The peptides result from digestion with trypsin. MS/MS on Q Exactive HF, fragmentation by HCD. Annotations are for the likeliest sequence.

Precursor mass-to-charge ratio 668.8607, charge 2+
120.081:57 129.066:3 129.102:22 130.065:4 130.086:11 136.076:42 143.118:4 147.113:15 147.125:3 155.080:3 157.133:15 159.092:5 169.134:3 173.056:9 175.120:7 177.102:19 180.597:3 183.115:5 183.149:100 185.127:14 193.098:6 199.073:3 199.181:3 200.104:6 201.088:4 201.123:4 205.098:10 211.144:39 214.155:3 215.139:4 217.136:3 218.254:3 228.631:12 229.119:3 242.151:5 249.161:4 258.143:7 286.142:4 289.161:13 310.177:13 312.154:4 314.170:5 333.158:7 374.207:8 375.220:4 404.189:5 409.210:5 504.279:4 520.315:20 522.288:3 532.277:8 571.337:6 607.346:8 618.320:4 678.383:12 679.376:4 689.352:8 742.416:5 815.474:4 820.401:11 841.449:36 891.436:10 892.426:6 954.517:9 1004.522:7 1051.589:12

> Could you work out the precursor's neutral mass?
1335.707 Da, where the mass equals 2 times (m/z − 1.00728).

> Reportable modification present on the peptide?
The answer is no.

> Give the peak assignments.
[(129.102, "y1-18"), (130.086, "y1-17"), (136.076, "Imm-Y"), (147.113, "y1"), (173.056, "b2"), (258.143, "a3"), (286.142, "b3"), (310.177, "y2"), (374.207, "int PIY"), (520.315, "y4"), (532.277, "int PIYAS"), (607.346, "y5"), (678.383, "y6"), (841.449, "y7"), (1051.589, "y9")]

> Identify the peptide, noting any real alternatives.
DGLPIYASPLYK, near certain, 99%

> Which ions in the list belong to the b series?
b2 and b3.

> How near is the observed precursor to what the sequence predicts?
Against the calculated m/z of 668.8610, the error is -0.5 ppm.

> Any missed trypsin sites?
It has none.